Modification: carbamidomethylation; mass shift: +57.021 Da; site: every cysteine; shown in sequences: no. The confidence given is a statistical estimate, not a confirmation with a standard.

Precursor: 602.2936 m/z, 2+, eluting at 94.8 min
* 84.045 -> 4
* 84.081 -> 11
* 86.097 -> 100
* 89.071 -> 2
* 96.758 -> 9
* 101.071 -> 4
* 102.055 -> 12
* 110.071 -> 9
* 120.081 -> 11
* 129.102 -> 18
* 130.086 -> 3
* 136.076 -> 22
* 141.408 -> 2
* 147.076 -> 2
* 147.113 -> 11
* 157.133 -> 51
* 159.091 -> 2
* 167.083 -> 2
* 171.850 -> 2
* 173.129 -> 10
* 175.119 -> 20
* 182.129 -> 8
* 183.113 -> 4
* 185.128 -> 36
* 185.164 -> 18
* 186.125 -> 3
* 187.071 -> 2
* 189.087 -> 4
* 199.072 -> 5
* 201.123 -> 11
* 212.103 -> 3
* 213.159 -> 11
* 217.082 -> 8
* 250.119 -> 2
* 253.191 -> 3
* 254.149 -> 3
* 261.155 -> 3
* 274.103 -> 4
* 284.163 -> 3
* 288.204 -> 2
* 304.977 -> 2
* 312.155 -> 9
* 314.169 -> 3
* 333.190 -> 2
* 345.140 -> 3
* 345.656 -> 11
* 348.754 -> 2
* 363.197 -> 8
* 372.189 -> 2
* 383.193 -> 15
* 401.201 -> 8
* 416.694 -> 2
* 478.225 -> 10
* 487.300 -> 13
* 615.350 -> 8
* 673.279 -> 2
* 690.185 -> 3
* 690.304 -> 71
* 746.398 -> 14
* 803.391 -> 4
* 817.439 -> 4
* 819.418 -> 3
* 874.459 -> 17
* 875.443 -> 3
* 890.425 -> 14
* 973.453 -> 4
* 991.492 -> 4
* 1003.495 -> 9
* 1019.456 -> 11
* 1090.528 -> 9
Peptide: AIESLPDDSTR, probability 0.99
Modifications: none; Monoisotopic mass: 1202.5779 Da; Error: -4.4 ppm; Matched intensity: 56%; Backbone bonds with an ion: 7 of 10; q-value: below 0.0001; Protein: Pre-mRNA-splicing factor SYF1 (TRIADDRAFT_21689, B3RP50); Protein positions: 641-651; Measured neutral mass: 1202.573 Da; Stretches of unproven order: A1-I2, P6-D7, S9-T10
Assignments: immonium E-H2O (84.045), immonium L/I (86.097), immonium E (102.055), a2+ (157.133), y1+ (175.119), b2+ (185.128), internal ST (189.087), internal ES-H2O (199.072), internal ES (217.082), b3+ (314.169), y6++ (345.656), y3+ (363.197), b4-H2O+ (383.193), b4+ (401.201), y4+ (478.225), y6-NH3+ (673.279), y6+ (690.304), y7+ (803.391), y8+ (890.425), y9+ (1019.456)
Probably co-isolated: ISEGAMQAQIR (2+), giving b2+ (201.123), y2+ (288.204), y4+ (487.300), y6+ (746.398), y7+ (817.439), y8+ (874.459), y9+ (1003.495), y10+ (1090.528)

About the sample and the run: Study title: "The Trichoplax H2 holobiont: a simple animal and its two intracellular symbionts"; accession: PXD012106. The sample was prepared from Trichoplax sp. H2. Digestion of the proteins employed trypsin. Note that the data were acquired on Q Exactive with HCD fragmentation.